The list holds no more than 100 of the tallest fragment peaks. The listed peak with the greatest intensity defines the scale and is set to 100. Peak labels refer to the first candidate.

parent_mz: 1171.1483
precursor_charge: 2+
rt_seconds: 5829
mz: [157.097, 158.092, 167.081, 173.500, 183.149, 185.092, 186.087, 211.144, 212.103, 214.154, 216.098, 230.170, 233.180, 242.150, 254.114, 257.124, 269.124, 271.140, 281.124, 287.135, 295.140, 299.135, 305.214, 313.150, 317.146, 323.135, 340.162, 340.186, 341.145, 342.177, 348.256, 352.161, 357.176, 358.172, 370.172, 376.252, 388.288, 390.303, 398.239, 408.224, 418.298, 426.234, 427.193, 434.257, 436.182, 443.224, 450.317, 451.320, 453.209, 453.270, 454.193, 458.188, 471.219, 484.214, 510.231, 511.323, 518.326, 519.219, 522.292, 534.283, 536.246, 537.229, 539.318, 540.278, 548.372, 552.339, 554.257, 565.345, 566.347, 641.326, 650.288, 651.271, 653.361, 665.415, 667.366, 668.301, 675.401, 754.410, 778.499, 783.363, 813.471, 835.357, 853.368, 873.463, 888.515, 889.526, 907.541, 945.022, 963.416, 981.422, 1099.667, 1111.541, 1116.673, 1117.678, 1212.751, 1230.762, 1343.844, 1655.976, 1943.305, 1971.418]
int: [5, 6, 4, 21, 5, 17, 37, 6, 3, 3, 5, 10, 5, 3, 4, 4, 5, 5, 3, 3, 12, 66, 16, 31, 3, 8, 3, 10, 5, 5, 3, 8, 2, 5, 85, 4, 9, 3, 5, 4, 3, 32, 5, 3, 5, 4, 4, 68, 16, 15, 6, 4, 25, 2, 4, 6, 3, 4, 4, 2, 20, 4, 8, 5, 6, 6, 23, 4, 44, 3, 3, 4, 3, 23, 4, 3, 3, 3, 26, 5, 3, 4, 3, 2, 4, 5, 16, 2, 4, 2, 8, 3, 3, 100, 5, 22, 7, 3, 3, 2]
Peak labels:
| m/z | ion |
|---|---|
| 451.32 | y1 +K(+304.21) |
| 566.35 | y2 +D |
| 665.42 | y3 +V |
| 778.50 | y4 +L |
| 907.54 | y5 +E |
| 1117.68 | y7 +PL |
| 1230.76 | y8 +L |
| 1343.84 | y9 +L |
| 1655.98 | y12 +PSQ |
| 185.09 | b2 +(+42.01)-AA |
| 299.14 | b3 +N |
| 370.17 | b4 +A |
| 471.22 | b5 +T |
| 783.36 | b8 +TNP |
| 1111.54 | b11 +SQL |
| 889.53 | y5-H2O |
| 1099.67 | y7-H2O |
| 1212.75 | y8-H2O |
| 167.08 | b2-H2O |
| 281.12 | b3-H2O |
| 352.16 | b4-H2O |
| 453.21 | b5-H2O |
| 454.19 | b5-NH3 |
| 554.26 | b6-H2O |
| 668.30 | b7-H2O |
| 853.37 | b9-NH3 |
| 981.42 | b10-NH3 |
| 157.10 | a2 |
| 271.14 | a3 |
| 342.18 | a4 |
| 443.22 | a5 |
| 158.09 | int. AN-CO |
| 183.15 | int. LP-CO |
| 186.09 | int. AN |
| 211.14 | int. LP |
| 212.10 | int. NP |
| 214.15 | int. QL-CO |
| 216.10 | int. TN |
| 242.15 | int. QL |
| 257.12 | int. ANA |
| 269.12 | int. NAT-H2O |
| 287.14 | int. NAT |
| 295.14 | int. TNP-H2O |
| 313.15 | int. TNP |
| 317.15 | int. TTN |
| 340.19 | int. PLE |
| 358.17 | int. ANAT |
| 426.23 | int. PSQL |
| 427.19 | int. NPSQ |
| 453.27 | int. LPLE |
| 539.32 | int. PSQLL |
| 552.34 | int. PLELV |
| 667.37 | int. PLELVD |
| 305.21 | whole tag |
Interpretation: (+42.01)-AANATTNPSQLLPLELVDK(+304.21) (99%)
Chemical formula: C97[13C]7H174N24[15N]2O34
Mass error: -1.7 ppm
Share of listed intensity explained: 80%
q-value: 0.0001

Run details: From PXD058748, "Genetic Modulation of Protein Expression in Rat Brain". Derived from Rattus norvegicus. Conditions of this sample: material: whole brain. enzyme=trypsin. Peptides were fragmented with HCD and the spectra were recorded on Orbitrap Fusion.